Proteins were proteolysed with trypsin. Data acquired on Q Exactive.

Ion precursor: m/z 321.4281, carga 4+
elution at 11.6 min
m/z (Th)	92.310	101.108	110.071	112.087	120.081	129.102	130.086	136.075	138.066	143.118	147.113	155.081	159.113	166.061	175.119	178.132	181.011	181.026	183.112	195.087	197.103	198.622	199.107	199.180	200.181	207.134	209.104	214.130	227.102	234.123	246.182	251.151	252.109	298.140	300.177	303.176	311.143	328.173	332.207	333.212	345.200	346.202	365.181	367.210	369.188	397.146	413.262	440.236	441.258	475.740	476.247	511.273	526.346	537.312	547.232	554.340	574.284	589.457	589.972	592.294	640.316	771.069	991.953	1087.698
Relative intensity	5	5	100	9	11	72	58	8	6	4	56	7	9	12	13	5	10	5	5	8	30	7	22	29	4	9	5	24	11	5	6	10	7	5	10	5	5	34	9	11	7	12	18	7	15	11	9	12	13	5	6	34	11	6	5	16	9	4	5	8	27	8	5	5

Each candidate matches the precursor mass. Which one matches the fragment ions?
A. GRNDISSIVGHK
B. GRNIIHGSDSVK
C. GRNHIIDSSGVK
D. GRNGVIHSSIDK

B. Matching the b and y ions to the spectrum gives 3 for A, 11 for B, 6 for C and 5 for D.

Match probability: 99%
Labelled peaks: 110.071 = immonium H, 129.102 = y1-H2O, 130.086 = y1-NH3, 147.113 = y1, 328.173 = b3, 197.103 = b2-NH3, 214.130 = b2, 365.181 = y7^2, 554.340 = b5, 441.258 = b4, 346.202 = b6^2, 397.146 = internal HGSD, 526.346 = a5, 333.212 = y3, 251.151 = internal IH, 300.177 = a3, 574.284 = y6-H2O, 413.262 = a4, 112.087 = immonium R-NH3, 592.294 = y6, 195.087 = internal HG, 246.182 = y2, 537.312 = b5-NH3, 101.108 = immonium K, 475.740 = b9^2, 311.143 = b3-NH3